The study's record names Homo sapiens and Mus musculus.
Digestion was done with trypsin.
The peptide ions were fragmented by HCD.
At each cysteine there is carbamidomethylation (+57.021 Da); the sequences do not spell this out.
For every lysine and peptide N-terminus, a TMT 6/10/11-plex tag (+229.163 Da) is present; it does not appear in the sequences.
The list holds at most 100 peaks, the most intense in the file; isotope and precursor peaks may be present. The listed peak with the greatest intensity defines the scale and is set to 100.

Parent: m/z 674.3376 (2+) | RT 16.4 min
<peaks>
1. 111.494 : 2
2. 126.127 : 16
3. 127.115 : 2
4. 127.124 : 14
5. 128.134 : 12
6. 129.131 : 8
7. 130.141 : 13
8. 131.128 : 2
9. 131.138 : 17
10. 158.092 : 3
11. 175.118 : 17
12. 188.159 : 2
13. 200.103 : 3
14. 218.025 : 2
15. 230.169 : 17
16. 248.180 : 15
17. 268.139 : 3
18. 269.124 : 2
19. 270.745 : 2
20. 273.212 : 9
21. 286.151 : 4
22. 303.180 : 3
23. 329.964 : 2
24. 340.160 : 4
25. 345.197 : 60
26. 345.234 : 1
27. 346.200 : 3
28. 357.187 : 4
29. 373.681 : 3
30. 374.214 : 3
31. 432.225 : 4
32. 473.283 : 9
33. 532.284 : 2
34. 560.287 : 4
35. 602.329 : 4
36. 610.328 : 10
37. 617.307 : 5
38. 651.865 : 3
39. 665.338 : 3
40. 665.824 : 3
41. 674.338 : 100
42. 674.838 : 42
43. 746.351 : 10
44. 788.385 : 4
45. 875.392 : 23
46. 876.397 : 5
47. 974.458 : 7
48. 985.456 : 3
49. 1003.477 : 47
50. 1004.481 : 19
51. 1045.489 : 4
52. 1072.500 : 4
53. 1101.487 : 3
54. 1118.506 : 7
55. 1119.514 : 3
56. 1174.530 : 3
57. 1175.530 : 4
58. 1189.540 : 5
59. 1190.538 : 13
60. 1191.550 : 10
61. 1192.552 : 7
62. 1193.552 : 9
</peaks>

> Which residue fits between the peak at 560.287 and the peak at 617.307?
The difference is 57.020, which corresponds to glycine (G), residue mass 57.021.

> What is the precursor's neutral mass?
1346.661 Da. Working: subtract the proton mass 1.00728 from the m/z, then multiply by 2.

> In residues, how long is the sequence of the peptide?
The peptide is 10 residues long.

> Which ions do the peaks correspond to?
y1 +R 175.118, y2 +Q 303.180, y3 +A 374.214, y4 +V 473.283, y5 +E 602.329, y7 +GE 788.385, y9 +SQ 1003.477, b1 +N(+0.98) 345.197, b2 +S 432.225, b3 +Q 560.287, b4 +G 617.307, b5 +E 746.351, b6 +E 875.392, b7 +V 974.458, b8 +A 1045.489, y1-NH3 158.092, y2-NH3 286.151, y3-NH3 357.187, precursor-H2O 2+ 665.338, precursor-NH3 2+ 665.824, precursor 2+ 674.338, internal AQ 200.103, whole tag 230.169, reporter 126.127, reporter 127.124, reporter 128.134, reporter 129.131, reporter 130.141, reporter 131.138, b1 isotope 346.200, precursor 2+ isotope 674.838, b6 isotope 876.397, y9 isotope 1004.481

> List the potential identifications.
N(+0.98)SQGEEVAQR
Est. probability: 0.99
Alternatives: none found

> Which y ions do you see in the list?
y1, y2, y3, y4, y5, y7 and y9.

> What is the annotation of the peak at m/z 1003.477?
At m/z 1003.477: y9, corresponding to the last 9 residues (SQGEEVAQR), charge 1+.

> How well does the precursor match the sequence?
From the calculated m/z, 674.3387, an error of -1.7 ppm follows.